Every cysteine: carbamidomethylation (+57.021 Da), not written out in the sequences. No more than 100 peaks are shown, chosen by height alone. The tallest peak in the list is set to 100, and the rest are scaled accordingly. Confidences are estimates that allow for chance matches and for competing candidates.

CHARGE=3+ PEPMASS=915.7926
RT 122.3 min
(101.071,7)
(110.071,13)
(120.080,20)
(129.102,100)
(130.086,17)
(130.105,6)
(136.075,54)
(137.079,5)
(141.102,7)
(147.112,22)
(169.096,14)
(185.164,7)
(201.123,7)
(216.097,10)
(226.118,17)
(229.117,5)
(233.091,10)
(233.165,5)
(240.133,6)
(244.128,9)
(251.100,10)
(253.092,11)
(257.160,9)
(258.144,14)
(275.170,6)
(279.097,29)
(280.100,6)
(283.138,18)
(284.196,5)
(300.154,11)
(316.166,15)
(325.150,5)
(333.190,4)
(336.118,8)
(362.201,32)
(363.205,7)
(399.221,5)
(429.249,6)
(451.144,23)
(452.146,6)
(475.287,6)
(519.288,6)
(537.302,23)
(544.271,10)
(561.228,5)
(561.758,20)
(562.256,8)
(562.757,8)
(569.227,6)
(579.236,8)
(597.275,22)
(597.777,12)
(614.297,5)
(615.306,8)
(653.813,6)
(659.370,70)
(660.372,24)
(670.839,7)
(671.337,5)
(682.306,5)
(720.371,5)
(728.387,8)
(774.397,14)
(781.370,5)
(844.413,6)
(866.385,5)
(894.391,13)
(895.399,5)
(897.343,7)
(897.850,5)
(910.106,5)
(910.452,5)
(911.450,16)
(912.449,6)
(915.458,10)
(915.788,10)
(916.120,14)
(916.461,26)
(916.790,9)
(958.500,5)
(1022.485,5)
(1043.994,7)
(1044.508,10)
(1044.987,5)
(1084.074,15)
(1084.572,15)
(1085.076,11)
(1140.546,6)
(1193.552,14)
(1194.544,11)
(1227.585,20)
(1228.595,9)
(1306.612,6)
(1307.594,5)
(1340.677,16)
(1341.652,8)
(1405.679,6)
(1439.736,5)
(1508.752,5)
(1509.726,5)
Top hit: YDGDKPAFIDALVLSTQHDPSISQK
Confidence in the match: confident
PTMs: none; Molecular formula: C122H189N31O41; Mass error: -3.6 ppm; Intensity explained: 82%; Bonds covered: 18 of 24; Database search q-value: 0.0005
Peak annotations: y1 (147.11), y2 (275.17), y3 (362.20), y4 (475.29), y6 (659.37), y7 (774.40), y8 (911.45), y10 (1140.55), y11 (1227.59), y11++ (614.30), y12 (1340.68), y12++ (670.84), y13 (1439.74), y13++ (720.37), y20++ (1084.07), b2 (279.10), b3 (336.12), b4 (451.14), b5 (579.24), b8 (894.39), b10++ (561.76), b11 (1193.55), b11++ (597.28), b12 (1306.61), b12++ (653.81), b13 (1405.68), b19++ (1043.99), y1-H2O (129.10), y1-NH3 (130.09), y2-H2O (257.16), y2-NH3 (258.14), y9-NH3 (1022.49), b5-H2O (561.23), a2 (251.10), p-NH3+++ (910.11), p+++ (915.79), internal-PA-CO (141.10), internal-PA (169.10), internal-LS (201.12), internal-SQ (216.10), internal-ID (229.12), internal-DK (244.13), internal-HD (253.09), internal-ALV (284.20), internal-IDA (300.15), internal-PAF (316.17), internal-DALV (399.22), internal-PAFI (429.25), internal-PAFID (544.27), internal-PAFIDA (615.31), immonium Q (101.07), immonium H (110.07), immonium F (120.08), immonium Y (136.08), y1-H2O iso1 (130.11), immonium Y iso1 (137.08), b2 iso1 (280.10), y3 iso1 (363.21), b4 iso1 (452.15), b10++ iso1 (562.26), b10++ iso2 (562.76), b11++ iso1 (597.78), y6 iso1 (660.37), y12++ iso1 (671.34), b8 iso1 (895.40), y8 iso1 (912.45), p+++ iso1 (916.12), p+++ iso2 (916.46), p+++ iso3 (916.79), y20++ iso1 (1084.57), y20++ iso2 (1085.08), y11 iso1 (1228.60)

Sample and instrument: For digestion, trypsin was used. Instrument = Q Exactive; fragmentation = HCD.